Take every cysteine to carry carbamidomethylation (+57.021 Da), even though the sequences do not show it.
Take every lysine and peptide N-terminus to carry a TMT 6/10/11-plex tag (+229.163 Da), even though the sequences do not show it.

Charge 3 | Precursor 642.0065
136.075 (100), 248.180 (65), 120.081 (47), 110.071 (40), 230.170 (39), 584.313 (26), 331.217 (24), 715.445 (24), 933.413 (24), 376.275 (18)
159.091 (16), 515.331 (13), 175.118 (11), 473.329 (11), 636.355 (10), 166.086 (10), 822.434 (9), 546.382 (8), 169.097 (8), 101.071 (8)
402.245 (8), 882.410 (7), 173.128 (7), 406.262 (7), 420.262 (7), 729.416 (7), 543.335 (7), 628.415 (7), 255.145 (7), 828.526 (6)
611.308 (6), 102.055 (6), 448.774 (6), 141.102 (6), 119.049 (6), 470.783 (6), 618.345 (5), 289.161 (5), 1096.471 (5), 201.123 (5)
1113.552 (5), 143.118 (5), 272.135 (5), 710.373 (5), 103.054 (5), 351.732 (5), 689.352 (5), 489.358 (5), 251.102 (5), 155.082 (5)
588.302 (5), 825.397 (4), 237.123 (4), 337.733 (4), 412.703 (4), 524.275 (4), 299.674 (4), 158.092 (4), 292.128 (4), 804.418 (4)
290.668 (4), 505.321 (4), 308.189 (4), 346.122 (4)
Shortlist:
1) MPCAEDYLSLILNR | probable
Modifications: only the fixed ones
Chemical formula: C81[13C]4H139N20[15N]O25S2
Mass error: +9.3 ppm
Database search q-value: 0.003
Protein match: Albumin (ALB, B0JYQ0)
Ion assignments: 175.118 y1+, 289.161 y2+, 402.245 y3+, 515.331 y4+, 628.415 y5+, 715.445 y6+, 828.526 y7+, 618.345 y10++, 933.413 b6+, 1096.471 b7+, 158.092 y1-NH3+, 272.135 y2-NH3+, 406.262 y7-NH3++, 102.055 imm E, 136.075 imm Y, 230.170 tag ion

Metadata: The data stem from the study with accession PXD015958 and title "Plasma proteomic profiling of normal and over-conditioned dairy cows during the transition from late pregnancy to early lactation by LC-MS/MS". Taxonomy: Bos taurus. Plasma proteins reduced (DTT), alkylated (IAA), acetone-precipitated, trypsin-digested, TMT 10plex labelled with a pooled internal standard (126); nano-LC C18 120 min gradient, Q Exactive Plus, positive mode, DDA Top8, HCD. The proteins underwent trypsin digestion. Instrument used: Q Exactive Plus.